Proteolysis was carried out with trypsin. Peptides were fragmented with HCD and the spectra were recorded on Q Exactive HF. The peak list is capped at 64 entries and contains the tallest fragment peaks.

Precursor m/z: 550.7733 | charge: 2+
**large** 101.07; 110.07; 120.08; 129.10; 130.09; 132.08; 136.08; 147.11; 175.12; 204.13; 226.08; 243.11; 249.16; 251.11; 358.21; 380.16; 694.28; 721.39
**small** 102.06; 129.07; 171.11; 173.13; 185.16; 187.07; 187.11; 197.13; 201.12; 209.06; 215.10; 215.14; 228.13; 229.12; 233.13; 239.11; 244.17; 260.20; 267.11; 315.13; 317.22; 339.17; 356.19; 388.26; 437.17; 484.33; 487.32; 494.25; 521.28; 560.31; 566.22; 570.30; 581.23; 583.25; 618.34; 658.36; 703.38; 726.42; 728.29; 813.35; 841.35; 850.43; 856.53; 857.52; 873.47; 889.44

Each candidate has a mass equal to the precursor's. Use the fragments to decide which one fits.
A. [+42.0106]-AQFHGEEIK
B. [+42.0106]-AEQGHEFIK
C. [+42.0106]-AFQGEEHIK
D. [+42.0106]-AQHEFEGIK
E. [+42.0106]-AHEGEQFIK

Answer: E
Matched ions (b and y): 4 for A, 5 for B, 4 for C, 5 for D and 11 for E.

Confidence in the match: secure
Annotation:
110.07  immonium H
120.08  immonium F
129.10  y1-H2O
147.11  y1
251.11  b2
694.28  b6
130.09  y1-NH3
380.16  b3
101.07  immonium Q
721.39  y6
566.22  b5
850.43  y7
841.35  b7
494.25  y8^2
260.20  y2
102.06  immonium E
813.35  a7
315.13  internal-GEQ
703.38  y6-H2O
437.17  b4